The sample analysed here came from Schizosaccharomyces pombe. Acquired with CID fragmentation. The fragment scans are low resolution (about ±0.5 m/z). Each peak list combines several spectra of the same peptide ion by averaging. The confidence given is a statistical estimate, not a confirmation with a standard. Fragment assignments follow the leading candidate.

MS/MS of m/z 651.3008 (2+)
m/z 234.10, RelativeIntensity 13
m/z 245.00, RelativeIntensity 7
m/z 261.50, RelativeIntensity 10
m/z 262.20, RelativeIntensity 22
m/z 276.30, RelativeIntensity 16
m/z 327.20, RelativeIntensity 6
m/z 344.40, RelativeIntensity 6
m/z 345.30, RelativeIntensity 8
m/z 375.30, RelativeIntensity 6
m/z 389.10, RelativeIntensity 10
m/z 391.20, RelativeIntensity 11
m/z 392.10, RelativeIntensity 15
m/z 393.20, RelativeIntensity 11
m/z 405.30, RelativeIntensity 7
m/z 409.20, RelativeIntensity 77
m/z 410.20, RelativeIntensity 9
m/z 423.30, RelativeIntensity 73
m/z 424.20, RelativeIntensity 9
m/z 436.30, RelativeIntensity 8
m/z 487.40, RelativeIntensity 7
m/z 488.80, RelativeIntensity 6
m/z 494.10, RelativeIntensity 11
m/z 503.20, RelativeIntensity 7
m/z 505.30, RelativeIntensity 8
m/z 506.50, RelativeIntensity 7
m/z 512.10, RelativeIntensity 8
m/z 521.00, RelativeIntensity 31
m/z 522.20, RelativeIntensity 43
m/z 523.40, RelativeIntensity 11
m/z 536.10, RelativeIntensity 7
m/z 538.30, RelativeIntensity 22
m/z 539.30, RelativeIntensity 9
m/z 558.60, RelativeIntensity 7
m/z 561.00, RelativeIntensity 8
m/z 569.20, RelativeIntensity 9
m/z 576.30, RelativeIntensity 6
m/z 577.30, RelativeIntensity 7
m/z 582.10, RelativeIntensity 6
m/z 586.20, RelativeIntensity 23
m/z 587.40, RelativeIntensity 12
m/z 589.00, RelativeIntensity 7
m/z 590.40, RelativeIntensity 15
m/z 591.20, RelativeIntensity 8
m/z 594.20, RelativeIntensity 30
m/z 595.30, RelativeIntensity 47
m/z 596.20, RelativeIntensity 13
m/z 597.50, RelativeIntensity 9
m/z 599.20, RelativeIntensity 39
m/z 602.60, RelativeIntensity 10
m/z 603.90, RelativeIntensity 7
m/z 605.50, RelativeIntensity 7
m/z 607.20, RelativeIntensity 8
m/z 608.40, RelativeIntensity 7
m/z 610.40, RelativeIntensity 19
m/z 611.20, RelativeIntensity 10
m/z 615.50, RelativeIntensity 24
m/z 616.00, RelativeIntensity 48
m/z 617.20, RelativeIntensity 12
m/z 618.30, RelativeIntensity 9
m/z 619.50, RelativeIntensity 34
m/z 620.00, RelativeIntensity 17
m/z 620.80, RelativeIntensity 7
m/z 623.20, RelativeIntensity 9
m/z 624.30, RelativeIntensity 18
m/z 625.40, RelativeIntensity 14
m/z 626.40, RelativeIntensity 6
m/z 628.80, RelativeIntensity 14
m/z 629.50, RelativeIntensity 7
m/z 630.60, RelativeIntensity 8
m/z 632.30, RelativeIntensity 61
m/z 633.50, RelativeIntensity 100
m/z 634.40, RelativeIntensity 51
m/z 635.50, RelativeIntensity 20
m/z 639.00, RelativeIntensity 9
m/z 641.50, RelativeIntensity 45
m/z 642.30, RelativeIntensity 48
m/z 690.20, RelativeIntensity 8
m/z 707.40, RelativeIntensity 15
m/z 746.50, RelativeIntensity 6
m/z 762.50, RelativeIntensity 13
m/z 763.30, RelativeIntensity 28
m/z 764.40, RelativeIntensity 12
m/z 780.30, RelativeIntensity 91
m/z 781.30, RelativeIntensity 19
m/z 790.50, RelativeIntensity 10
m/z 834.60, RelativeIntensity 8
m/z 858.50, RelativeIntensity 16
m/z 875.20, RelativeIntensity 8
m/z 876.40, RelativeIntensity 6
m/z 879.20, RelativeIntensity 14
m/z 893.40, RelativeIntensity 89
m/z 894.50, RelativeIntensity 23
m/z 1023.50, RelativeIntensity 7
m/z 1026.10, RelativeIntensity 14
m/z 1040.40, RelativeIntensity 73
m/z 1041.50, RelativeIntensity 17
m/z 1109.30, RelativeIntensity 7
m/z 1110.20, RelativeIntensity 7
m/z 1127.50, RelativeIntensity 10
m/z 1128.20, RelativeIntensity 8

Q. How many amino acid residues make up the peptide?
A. Number of residues: 11.

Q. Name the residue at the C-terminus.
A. R, that is, arginine.

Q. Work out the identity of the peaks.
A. 276.30 y2, 423.30 y3, 538.30 y4, 595.30 y5, 780.30 y7, 893.40 y8, 1040.40 y9, 521.00 y9(2+), 262.20 b2, 409.20 b3, 522.20 b4, 707.40 b6, 879.20 b8, 1127.50 b10, 405.30 y3-H2O, 577.30 y5-H2O, 1023.50 y9-NH3, 245.00 b2-NH3, 391.20 b3-H2O, 392.10 b3-NH3, 505.30 b4-NH3, 632.30 b5-H2O, 746.50 b7-H2O, 234.10 a2, 642.30 precursor-H2O(2+), 410.20 b3 isotope, 424.20 y3 isotope, 539.30 y4 isotope, 596.20 y5 isotope, 781.30 y7 isotope, 894.50 y8 isotope, 1041.50 y9 isotope

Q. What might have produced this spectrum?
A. NFM[Oxidation]LQGGDFTR (99%)